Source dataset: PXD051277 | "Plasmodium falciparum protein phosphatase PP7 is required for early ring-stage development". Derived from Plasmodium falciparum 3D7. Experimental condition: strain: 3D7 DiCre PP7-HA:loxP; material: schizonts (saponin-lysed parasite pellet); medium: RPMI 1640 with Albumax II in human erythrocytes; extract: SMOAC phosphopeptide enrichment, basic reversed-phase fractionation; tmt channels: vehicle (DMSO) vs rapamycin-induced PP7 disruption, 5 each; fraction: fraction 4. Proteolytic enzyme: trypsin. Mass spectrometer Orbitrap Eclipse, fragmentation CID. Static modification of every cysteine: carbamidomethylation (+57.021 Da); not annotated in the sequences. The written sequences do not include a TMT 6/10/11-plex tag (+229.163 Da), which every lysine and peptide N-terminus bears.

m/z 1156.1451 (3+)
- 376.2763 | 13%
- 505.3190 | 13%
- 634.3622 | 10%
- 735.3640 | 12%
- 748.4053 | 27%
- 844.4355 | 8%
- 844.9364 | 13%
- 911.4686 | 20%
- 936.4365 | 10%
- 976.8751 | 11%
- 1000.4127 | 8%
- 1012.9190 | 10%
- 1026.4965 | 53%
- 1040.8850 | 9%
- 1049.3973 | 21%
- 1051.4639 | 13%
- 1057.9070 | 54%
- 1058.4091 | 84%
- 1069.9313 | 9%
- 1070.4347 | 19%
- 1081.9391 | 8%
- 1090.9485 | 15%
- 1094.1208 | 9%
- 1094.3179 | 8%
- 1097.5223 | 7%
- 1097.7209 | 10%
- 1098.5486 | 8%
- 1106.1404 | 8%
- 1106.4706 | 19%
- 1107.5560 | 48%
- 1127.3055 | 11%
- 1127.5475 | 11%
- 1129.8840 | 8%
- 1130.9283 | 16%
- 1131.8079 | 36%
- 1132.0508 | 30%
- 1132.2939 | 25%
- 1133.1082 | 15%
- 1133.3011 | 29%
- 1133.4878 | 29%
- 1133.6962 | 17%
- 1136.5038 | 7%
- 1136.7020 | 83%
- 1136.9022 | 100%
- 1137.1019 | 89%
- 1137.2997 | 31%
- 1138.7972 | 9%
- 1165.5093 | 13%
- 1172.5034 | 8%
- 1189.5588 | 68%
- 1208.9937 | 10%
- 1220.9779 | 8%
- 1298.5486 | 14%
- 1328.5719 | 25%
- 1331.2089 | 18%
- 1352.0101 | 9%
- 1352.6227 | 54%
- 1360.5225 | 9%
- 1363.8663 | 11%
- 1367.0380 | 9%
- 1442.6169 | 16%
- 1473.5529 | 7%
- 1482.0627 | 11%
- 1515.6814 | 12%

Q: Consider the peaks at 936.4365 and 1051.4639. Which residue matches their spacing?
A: The peaks are 115.0274 apart, matching aspartate (D) with residue mass 115.0269.

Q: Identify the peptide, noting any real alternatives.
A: NYNNSNDNYNS(ph)NNNYYYDYNEEK, probable; else NYNNSNDNYNSNNNY(ph)YYDYNEEK, unlikely
Positional isomers that this scan does not fully resolve.

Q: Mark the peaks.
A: 1189.5588: y7 | 1352.6227: y8 | 1026.4965: y6 | 748.4053: y4 | 1328.5719: b9 | 911.4686: y5 | 1070.4347: y14^2 13C | 1442.6169: b10 | 1165.5093: b8 | 1051.4639: b7 | 505.3190: y2 | 376.2763: y1 | 1515.6814: y9 | 735.3640: b4 | 634.3622: y3 | 1012.9190: y13^2 | 936.4365: b6 | 1069.9313: y14^2

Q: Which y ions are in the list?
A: y1, y2, y3, y4, y5, y6, y7, y8, y9, y13 and y14.

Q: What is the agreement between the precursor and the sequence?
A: The m/z should be 1156.1440 in theory, so the error is +1.0 ppm.

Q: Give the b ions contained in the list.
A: b4, b6, b7, b8, b9 and b10.